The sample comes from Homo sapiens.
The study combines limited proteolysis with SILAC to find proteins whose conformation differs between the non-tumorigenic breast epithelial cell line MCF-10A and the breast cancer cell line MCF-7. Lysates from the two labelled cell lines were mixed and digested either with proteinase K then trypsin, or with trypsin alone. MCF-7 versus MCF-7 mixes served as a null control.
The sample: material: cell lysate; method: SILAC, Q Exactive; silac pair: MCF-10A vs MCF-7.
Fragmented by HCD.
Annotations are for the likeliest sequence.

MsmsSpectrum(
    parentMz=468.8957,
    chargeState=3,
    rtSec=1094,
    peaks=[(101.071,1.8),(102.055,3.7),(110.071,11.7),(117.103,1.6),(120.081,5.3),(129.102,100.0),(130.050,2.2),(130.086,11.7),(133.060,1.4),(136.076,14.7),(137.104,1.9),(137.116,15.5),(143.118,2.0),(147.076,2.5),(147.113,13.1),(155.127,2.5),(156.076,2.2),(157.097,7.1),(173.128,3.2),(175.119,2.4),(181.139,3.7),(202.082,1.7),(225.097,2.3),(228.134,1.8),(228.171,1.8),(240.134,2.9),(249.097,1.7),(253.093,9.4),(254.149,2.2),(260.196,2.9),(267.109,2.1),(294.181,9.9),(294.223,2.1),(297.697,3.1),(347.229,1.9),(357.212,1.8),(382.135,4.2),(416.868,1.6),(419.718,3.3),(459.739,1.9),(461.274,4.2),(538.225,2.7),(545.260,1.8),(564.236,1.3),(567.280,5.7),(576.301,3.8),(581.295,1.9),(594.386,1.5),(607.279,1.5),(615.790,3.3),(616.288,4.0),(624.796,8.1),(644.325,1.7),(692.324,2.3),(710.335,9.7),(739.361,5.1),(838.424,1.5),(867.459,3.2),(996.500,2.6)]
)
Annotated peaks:
y1: 147.113
y2: 260.196
y3: 347.229
y4: 461.274
y5: 576.301
y6: 739.361
y7: 867.459
y8: 996.500
y9 2+: 567.280
y10 2+: 624.796
y10 3+: 416.868
b2: 157.097
b5: 538.225
y1-NH3: 130.086
y10-H2O 2+: 615.790
y10-NH3 2+: 616.288
b10-H2O 2+: 564.236
a2: 129.102
NS internal: 202.082
N(+0.98)H-CO internal: 225.097
HE-H2O internal: 249.097
N(+0.98)H internal: 253.093
HE internal: 267.109
N(+0.98)HE internal: 382.135
immonium E: 102.055
immonium H: 110.071
immonium Y: 136.076
Best hit: GVN(+0.98)HEKYDNSLK (99%)
Mods: deamidation on N3
Chemical formula: C60H93N17O22
Theoretical neutral mass: 1403.6681 Da
Mass error: -2.0 ppm
Protein match: Glyceraldehyde-3-phosphate dehydrogenase (GAPDH, P04406)
Position in protein: 134-145
Residues the ladder does not order: G1-V2